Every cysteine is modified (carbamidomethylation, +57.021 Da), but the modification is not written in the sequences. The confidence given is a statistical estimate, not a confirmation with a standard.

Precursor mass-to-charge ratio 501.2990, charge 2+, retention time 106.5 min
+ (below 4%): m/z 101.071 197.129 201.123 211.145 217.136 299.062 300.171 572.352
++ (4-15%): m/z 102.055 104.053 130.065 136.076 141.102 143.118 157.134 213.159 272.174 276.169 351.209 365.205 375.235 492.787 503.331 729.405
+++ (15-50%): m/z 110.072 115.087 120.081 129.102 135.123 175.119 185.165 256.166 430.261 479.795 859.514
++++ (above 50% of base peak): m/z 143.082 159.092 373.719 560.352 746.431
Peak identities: 746.43 = y6, 560.35 = y5, 159.09 = immonium W, 143.08 = b1, 373.72 = y6²⁺, 115.09 = a1, 175.12 = y1, 430.26 = y7²⁺, 859.51 = y7, 256.17 = b2, 375.24 = y3, 492.79 = p-NH3²⁺, 503.33 = y4, 365.21 = y6-NH3²⁺, 272.17 = internal IW-CO, 729.41 = y6-NH3, 276.17 = y2, 201.12 = internal VT, 300.17 = internal IW
Peptide call: (carb)-VIWGKVTR (99%)
Molecular formula: C46H76N14O11
Precursor error: +1.6 ppm
Share of listed intensity explained: 73%
Taxon: Homo sapiens
Order not shown by the fragments: none

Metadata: The sample comes from Homo sapiens. Proteins were proteolysed with trypsin. Fragmentation: HCD.